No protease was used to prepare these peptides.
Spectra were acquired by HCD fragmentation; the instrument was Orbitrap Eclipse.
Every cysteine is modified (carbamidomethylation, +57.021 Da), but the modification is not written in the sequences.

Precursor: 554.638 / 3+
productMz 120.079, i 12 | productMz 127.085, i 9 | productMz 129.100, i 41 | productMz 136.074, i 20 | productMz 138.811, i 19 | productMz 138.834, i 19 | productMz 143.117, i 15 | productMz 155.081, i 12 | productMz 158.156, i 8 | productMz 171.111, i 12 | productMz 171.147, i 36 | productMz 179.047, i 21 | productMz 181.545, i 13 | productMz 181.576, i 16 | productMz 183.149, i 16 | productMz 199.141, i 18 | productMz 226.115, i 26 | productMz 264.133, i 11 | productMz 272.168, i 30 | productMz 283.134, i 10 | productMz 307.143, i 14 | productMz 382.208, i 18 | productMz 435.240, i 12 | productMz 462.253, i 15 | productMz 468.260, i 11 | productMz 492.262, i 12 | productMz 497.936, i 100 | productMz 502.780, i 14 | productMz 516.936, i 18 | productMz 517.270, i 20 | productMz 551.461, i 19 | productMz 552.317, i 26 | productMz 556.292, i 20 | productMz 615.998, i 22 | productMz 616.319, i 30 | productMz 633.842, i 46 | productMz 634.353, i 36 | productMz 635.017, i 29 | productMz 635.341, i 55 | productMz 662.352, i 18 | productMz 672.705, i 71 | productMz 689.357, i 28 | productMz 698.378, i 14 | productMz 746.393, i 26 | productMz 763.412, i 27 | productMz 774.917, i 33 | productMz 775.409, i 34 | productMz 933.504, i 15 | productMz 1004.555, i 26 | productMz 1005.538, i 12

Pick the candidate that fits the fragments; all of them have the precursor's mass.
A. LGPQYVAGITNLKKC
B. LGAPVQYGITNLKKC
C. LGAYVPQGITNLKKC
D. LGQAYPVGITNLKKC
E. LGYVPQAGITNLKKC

Answer: A
Count of matched b and y ions: 14 for A, 10 for B, 10 for C, 10 for D and 12 for E.

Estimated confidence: high, 99%
Ions assigned: immonium Y at 136.074, a2 at 143.117, b2 at 171.111, y1 at 179.047, y2 at 307.143, y6^2 at 382.208, y3 at 435.240, y13^3 at 497.936, y9^2 at 502.780, y10^2 at 552.317, y11^2 at 633.842, y5 at 662.352, y12-NH3^2 at 689.357, y13^2 at 746.393, y6 at 763.412, y14^2 at 774.917, y8 at 933.504, y9 at 1004.555